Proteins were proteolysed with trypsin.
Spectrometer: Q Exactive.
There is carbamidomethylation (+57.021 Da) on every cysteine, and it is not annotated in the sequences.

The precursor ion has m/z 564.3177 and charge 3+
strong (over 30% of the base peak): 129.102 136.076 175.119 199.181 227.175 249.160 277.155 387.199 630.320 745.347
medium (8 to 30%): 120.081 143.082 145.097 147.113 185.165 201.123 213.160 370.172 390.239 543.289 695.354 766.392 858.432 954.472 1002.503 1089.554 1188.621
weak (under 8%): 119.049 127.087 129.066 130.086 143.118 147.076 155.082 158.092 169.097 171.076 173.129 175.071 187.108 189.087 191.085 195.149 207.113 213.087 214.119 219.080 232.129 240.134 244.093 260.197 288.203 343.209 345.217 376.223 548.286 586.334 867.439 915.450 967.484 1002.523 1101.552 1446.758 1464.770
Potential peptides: unassigned
Neutral mass: 1689.931 Da